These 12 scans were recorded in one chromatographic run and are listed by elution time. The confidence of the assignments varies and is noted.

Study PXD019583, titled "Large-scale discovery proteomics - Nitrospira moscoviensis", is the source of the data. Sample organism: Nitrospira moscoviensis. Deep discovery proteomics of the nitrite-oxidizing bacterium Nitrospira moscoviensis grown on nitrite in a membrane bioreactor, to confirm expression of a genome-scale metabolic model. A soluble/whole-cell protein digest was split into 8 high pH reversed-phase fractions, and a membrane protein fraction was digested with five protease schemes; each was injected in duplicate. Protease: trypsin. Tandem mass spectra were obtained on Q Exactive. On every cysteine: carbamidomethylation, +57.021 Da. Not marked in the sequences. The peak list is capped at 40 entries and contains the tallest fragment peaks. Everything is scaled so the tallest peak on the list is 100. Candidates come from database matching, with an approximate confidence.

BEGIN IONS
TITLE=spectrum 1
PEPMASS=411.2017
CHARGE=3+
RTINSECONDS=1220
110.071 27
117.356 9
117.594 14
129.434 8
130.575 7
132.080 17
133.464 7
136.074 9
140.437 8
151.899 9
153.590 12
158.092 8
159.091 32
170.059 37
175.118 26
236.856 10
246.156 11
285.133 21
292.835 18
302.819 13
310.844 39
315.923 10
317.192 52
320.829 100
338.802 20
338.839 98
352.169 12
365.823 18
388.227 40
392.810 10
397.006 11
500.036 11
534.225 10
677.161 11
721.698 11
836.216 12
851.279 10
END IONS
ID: WFHSTGQAAAR
How sure: 0.90
Lower-ranked matches: n/a
Monoisotopic mass: 1230.5894 Da; Backbone bonds with an ion: 4 of 10; Species: Nitrospira moscoviensis
Fragment assignments:
110.07 imm(H)
158.09 y1-NH3
159.09 imm(W)
175.12 y1
246.16 y2
317.19 y3
388.23 y4

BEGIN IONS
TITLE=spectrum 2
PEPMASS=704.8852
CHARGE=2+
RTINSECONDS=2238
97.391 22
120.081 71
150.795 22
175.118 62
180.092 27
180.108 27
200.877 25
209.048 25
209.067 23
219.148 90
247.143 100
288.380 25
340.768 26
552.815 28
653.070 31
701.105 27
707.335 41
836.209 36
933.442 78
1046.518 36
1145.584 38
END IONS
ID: FVVISRPGQSYR
How sure: 0.90
Lower-ranked matches: n/a
Monoisotopic mass: 1407.7623 Da; Backbone bonds with an ion: 3 of 11; Species: Nitrospira moscoviensis
Fragment assignments:
120.08 imm(F)
175.12 y1
219.15 a2
247.14 b2
707.34 y6
933.44 y8-NH3
1046.52 y9-NH3
1145.58 y10-NH3

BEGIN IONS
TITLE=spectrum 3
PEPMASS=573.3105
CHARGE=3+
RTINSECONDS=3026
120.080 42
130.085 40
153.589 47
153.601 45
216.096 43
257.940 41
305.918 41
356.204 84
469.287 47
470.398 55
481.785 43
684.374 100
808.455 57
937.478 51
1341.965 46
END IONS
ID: RQAITNPENTIFSVK
How sure: 0.90
Lower-ranked matches: n/a
Monoisotopic mass: 1716.9159 Da; Backbone bonds with an ion: 4 of 14; Species: Nitrospira moscoviensis
Fragment assignments:
120.08 imm(F)
130.09 y1-NH3
216.10 int. TN
356.20 b3
469.29 b4
684.37 b6
808.46 y7

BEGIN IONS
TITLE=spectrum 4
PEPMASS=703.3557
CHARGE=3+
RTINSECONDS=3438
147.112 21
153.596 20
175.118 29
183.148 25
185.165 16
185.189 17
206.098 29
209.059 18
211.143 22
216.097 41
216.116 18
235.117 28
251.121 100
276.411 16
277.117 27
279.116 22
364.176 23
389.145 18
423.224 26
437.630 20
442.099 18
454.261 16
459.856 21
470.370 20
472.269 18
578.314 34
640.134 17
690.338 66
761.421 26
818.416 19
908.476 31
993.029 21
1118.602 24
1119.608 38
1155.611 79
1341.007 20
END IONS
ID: MFEFQAAKPGTHQIVFEK
How sure: 0.60
Lower-ranked matches: n/a
Fragment assignments:
147.11 y1
251.12 a2
279.12 b2
423.22 y3
578.31 y10^2
1155.61 y10

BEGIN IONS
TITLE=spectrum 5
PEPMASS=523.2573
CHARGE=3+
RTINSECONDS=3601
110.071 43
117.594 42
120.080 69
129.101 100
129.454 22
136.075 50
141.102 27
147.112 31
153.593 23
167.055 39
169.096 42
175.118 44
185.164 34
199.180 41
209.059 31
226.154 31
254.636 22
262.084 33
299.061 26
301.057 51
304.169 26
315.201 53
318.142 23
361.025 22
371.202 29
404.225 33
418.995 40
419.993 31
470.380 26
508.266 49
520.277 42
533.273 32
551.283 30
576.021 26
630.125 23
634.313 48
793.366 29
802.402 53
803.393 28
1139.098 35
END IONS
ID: ILTCFMPATEGTAR
How sure: 0.90
Lower-ranked matches: n/a
Monoisotopic mass: 1566.7534 Da; Backbone bonds with an ion: 4 of 13; Species: Nitrospira moscoviensis
Fragment assignments:
120.08 imm(F)
175.12 y1
199.18 a2
404.23 y4
634.31 y6
802.40 y8

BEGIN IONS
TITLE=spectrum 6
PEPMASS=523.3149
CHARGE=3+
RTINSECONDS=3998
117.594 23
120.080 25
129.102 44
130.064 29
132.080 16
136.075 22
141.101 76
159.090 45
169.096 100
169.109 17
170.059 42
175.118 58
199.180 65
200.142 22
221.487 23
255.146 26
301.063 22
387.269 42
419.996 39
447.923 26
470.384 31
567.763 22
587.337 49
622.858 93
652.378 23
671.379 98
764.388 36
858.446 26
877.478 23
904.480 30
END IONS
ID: LLPALRPAYADVLR
How sure: 0.90
Lower-ranked matches: n/a
Monoisotopic mass: 1566.9246 Da; Backbone bonds with an ion: 6 of 13; Species: Nitrospira moscoviensis
Fragment assignments:
136.08 imm(Y)
175.12 y1
199.18 a2
387.27 y3
447.92 y12^3
587.34 y10^2
622.86 y11^2
671.38 y12^2
904.48 y8

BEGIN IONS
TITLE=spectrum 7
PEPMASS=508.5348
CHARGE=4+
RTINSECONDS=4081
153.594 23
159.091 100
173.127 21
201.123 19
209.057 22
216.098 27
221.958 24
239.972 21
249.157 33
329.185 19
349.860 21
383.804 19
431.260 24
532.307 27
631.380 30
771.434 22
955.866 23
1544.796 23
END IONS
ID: KGDKVVTASGIWGTVTNLGK
How sure: 0.60
Lower-ranked matches: n/a
Fragment assignments:
159.09 imm(W)
173.13 int. VT-CO
201.12 int. VT
216.10 int. TN
431.26 y4
532.31 y5
631.38 y6
771.43 y8-H2O

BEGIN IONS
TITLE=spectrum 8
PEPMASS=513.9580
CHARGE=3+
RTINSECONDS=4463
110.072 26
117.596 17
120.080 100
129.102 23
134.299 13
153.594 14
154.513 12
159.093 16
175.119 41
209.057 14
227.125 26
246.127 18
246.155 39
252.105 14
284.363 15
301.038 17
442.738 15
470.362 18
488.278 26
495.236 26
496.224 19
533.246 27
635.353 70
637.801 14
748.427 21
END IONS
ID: GLGHSVQLLFLEAR
How sure: 0.90
Lower-ranked matches: n/a
Monoisotopic mass: 1538.8569 Da; Backbone bonds with an ion: 5 of 13; Species: Nitrospira moscoviensis
Fragment assignments:
110.07 imm(H)
120.08 imm(F)
175.12 y1
246.16 y2
488.28 y4
635.35 y5
748.43 y6

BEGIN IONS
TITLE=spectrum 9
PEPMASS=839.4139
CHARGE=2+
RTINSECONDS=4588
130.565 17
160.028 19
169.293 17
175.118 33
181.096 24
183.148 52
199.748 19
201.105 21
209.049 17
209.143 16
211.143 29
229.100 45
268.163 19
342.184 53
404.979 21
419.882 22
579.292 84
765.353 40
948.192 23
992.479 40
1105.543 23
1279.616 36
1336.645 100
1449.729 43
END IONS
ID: MPIGSSLNLADVSSMR
How sure: 0.90
Lower-ranked matches: n/a
Monoisotopic mass: 1676.8226 Da; Backbone bonds with an ion: 7 of 15; Species: Nitrospira moscoviensis
Fragment assignments:
175.12 y1
183.15 int. PI-CO
201.11 a2
211.14 int. PI
229.10 b2
268.16 int. PIG
342.18 b3
579.29 y5
765.35 y7
992.48 y9
1279.62 y12
1336.65 y13
1449.73 y14

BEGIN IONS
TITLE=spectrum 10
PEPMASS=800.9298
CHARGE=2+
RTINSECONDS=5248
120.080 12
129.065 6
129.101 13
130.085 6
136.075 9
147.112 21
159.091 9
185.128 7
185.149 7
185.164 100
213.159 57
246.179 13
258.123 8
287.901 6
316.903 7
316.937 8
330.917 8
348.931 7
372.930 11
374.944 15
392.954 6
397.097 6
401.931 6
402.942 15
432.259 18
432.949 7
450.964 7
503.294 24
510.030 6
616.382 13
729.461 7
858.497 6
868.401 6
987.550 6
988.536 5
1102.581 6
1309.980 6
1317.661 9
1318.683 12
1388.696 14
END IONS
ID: VLAGGTDEELLAWVK
How sure: 0.99
Lower-ranked matches: n/a
Monoisotopic mass: 1599.8508 Da; Backbone bonds with an ion: 11 of 14; Species: Nitrospira moscoviensis
Fragment assignments:
129.07 int. AG
129.10 y1-H2O
130.09 y1-NH3
147.11 y1
159.09 imm(W)
185.13 int. LA
185.16 a2
213.16 b2
246.18 y2
258.12 int. AW
432.26 y3
503.29 y4
616.38 y5
729.46 y6
858.50 y7
987.55 y8
1102.58 y9
1317.66 y12
1388.70 y13

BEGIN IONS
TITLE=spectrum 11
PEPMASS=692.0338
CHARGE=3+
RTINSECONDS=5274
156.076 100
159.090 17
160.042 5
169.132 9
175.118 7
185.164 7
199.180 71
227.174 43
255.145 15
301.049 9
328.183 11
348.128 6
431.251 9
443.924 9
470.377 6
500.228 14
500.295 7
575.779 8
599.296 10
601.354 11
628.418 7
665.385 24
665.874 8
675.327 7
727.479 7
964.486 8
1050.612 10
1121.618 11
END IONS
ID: LLIDVIDDRHWVVGGMVH
How sure: 0.90
Lower-ranked matches: n/a
Monoisotopic mass: 2073.0830 Da; Backbone bonds with an ion: 5 of 17; Species: Nitrospira moscoviensis
Fragment assignments:
156.08 y1
159.09 imm(W)
199.18 a2
227.17 b2
255.15 y2
500.23 y5
599.30 y6

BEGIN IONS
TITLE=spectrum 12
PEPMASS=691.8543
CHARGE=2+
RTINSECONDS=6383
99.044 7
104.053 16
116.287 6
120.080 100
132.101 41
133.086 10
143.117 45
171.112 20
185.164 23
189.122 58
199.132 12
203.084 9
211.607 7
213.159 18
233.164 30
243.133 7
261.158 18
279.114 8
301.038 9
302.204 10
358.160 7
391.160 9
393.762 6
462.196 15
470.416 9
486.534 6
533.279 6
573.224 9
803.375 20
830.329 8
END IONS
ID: VLEDFQAMFLGL
How sure: 0.90
Lower-ranked matches: n/a
Monoisotopic mass: 1381.6952 Da; Backbone bonds with an ion: 4 of 11; Species: Nitrospira moscoviensis
Fragment assignments:
104.05 imm(M)
120.08 imm(F)
132.10 y1
171.11 y2-H2O
185.16 a2
189.12 y2
203.08 int. AM
213.16 b2
233.16 int. FL-CO
243.13 int. LE
261.16 int. FL
279.11 int. MF
302.20 y3
358.16 int. LED
391.16 int. DFQ
462.20 int. DFQA